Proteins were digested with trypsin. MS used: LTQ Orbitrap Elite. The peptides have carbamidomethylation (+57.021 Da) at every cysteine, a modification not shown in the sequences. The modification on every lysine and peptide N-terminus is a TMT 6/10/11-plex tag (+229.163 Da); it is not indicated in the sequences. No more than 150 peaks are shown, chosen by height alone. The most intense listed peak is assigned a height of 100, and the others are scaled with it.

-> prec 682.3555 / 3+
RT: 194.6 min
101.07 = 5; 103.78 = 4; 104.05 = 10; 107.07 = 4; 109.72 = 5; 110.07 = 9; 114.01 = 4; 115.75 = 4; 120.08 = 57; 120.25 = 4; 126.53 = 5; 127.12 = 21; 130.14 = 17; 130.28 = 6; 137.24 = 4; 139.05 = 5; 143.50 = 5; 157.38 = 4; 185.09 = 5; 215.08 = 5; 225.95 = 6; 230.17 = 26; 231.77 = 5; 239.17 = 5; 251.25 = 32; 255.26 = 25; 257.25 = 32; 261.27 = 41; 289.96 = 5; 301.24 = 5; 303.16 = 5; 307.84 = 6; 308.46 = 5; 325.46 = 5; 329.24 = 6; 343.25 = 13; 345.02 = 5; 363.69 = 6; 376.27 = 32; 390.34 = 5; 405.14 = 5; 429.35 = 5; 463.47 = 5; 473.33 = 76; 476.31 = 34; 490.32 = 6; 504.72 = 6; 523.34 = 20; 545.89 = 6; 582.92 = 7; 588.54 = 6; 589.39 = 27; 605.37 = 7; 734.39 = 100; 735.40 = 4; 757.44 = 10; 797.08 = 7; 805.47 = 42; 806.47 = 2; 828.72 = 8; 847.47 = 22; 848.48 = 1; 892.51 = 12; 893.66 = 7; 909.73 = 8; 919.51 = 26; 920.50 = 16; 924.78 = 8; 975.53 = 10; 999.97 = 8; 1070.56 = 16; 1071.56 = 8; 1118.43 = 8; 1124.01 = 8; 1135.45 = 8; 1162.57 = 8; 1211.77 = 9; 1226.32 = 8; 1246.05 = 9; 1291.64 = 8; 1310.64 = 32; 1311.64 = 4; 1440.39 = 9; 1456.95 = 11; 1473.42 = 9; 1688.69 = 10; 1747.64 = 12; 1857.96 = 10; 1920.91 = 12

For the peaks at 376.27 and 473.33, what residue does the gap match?
The residue matching the gap of 97.06 is proline (P), residue mass 97.05.

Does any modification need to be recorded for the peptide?
No modifications to list.

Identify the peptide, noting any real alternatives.
VFITDNFEDMMPK, probability 0.99

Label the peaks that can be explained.
imm(M) at 104.05 | imm(F) at 120.08 | reporter ion at 127.12 | reporter ion at 130.14 | intact tag at 230.17 | a(1) at 301.24 | b(1) at 329.24 | y(1) at 376.27 | y(2) at 473.33 | b(2) at 476.31 | b(3) at 589.39 | b(5) at 805.47 | b(5) M+1 at 806.47 | b(6) at 919.51 | b(9) at 1310.64 | b(9) M+1 at 1311.64

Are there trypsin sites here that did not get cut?
Count: 0.

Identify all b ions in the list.
b1, b2, b3, b5, b6 and b9.

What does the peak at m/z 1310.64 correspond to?
Identity of m/z 1310.64: b(9) - the first 9 residues (VFITDNFED), charge 1+.

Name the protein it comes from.
Heat shock protein 90kDa beta (MGAL_10B072105, A0A8B6BR27), residues 425 to 437; it is shared, with other genes numbering 1.